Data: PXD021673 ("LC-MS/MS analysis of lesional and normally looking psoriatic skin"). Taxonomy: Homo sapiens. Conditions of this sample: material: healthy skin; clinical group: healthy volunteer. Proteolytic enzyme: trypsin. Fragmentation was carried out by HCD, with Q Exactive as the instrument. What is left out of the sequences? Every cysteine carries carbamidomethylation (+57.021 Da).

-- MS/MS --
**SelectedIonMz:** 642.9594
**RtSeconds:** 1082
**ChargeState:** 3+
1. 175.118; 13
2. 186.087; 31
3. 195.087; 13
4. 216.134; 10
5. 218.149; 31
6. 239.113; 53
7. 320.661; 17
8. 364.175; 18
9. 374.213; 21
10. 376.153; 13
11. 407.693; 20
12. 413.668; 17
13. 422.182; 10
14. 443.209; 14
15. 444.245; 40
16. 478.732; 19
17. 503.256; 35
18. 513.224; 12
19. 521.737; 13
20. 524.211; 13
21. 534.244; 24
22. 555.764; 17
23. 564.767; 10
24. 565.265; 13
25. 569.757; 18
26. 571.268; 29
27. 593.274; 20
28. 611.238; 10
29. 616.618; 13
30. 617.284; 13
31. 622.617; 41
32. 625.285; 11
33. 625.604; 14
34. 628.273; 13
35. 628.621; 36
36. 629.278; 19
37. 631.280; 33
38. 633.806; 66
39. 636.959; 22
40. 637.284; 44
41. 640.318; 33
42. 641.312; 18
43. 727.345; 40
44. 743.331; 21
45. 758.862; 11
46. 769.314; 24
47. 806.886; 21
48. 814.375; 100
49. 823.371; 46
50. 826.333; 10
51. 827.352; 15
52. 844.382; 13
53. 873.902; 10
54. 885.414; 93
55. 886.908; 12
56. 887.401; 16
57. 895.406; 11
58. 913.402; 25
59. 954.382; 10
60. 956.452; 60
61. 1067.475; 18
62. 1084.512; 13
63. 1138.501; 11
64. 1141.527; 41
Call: HTESSSR[Deamidated]GQAASSHEQAR
Match confidence: 90%
Competing matches: none in contention
Mods: citrullination on R7
Calculated mass: 1925.8576 Da
Share of listed intensity explained: 57%
Taxon: Homo sapiens
Measured neutral mass: 1925.856 Da
Residues whose order the peaks leave open: E3-R7, Q16-A17
Annotation:
175.118: y1
374.213: y3
503.256: y4
640.318: y5
320.661: y5²⁺
727.345: y6
364.175: y6²⁺
814.375: y7
407.693: y7²⁺
885.414: y8
443.209: y8²⁺
956.452: y9
478.732: y9²⁺
1084.512: y10
1141.527: y11
571.268: y11²⁺
895.406: y17²⁺
239.113: b2
422.182: b8²⁺
521.737: b10²⁺
1067.475: y10-NH3
534.244: y10-NH3²⁺
524.211: b5-H2O
611.238: b6-H2O
769.314: b7-NH3
826.333: b8-NH3
413.668: b8-NH3²⁺
954.382: b9-NH3
636.959: prec-H2O³⁺
637.284: prec-NH3³⁺
186.087: int GQ